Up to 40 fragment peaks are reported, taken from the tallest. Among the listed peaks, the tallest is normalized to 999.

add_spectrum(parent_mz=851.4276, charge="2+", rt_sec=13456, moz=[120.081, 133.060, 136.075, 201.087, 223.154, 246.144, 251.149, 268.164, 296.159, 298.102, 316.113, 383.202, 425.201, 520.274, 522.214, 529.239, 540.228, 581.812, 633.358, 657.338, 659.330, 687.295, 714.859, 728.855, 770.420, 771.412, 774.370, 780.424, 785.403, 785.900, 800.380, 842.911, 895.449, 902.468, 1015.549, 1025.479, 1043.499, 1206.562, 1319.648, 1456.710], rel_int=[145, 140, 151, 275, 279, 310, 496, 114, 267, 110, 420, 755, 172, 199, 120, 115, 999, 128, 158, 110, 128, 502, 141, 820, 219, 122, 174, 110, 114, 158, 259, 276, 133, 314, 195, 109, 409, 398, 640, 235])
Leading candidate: (pyro)-QLAEDFLKDYIHIN
Probability correct: 99%
PTMs: cyclisation to pyroglutamate on the N-terminus; Formula: C79H116N18O24; Precursor mass error: -0.2 ppm; Share of listed intensity explained: 89%; From protein: Probable ATP-dependent RNA helicase DDX5 (DDX5, P17844); Position in protein: 288-301; Protein's organism: Homo sapiens; Observed mass: 1700.841 Da
Peak assignments: 120.081 [F immonium] | 133.060 [y1] | 136.075 [Y immonium] | 201.087 [int(AE)] | 223.154 [int(IH-CO)] | 246.144 [y2] | 251.149 [int(IH)] | 268.164 [a3] | 296.159 [b3] | 298.102 [int(AED-H2O)] | 316.113 [int(AED)] | 383.202 [y3] | 425.201 [b4] | 520.274 [int(LKDY)] | 522.214 [b5-H2O] | 529.239 [int(DYIH)] | 540.228 [b5] | 581.812 [y9++] | 687.295 [b6] | 728.855 [b12++] | 774.370 [y6] | 785.403 [b13++] | 785.900 [b13++ isotope] | 800.380 [b7] | 842.911 [p-NH3++] | 902.468 [y7] | 1015.549 [y8] | 1043.499 [b9] | 1206.562 [b10] | 1319.648 [b11] | 1456.710 [b12]

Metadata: Sample organism: Homo sapiens. Recorded for this sample: strain: K562; treatment: none (nuclear proteome); extract: nuclear extract, FASP digest; method: label-free, UPS2 spike-in. Fragmentation technique: HCD.